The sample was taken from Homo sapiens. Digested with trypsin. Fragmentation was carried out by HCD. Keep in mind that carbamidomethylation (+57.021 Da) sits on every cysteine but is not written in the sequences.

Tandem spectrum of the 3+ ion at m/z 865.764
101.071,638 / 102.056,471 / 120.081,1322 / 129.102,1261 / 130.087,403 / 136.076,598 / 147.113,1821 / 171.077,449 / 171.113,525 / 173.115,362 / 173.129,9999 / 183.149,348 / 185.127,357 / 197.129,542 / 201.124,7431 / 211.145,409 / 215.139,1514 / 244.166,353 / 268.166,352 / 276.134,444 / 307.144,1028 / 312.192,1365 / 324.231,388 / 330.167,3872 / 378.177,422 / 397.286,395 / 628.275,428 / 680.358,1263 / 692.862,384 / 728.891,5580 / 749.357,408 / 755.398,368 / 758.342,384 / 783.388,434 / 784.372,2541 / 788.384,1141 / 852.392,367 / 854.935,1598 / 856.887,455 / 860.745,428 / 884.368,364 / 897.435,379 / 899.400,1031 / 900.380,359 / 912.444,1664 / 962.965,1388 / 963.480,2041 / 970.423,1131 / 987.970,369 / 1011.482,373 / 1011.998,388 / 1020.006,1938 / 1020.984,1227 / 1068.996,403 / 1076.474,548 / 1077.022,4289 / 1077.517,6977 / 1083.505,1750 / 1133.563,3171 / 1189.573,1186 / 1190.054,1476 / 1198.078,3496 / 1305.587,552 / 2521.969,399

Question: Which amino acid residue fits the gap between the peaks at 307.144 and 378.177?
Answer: The spacing of 71.033 matches alanine (A), whose residue mass is 71.037.

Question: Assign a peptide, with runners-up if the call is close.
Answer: TVEINNTDAEGRLVLADGVSYACK, probability 99%

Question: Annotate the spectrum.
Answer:
102.056 → imm. E
129.102 → y1-H2O
130.087 → y1-NH3
136.076 → imm. Y
147.113 → y1
173.129 → a2
185.127 → internal LA
201.124 → b2
307.144 → y2
330.167 → b3
378.177 → y3
628.275 → y5
784.372 → y7
854.935 → y16++
899.400 → y8
912.444 → y17++
962.965 → y18++
970.423 → y9
1011.482 → y19-NH3++
1020.006 → y19++
1077.022 → y20++
1077.517 → y20++ isotope
1083.505 → y10
1133.563 → y21++
1189.573 → y22-NH3++
1198.078 → y22++

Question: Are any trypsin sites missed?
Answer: 1 left uncut: after R12.

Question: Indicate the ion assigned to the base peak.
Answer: It is a2 at m/z 173.129: the first 2 residues (TV), charge 1+, minus CO.

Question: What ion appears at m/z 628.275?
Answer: Peak at m/z 628.275, assigned y5: the last 5 residues (SYACK), charge 1+.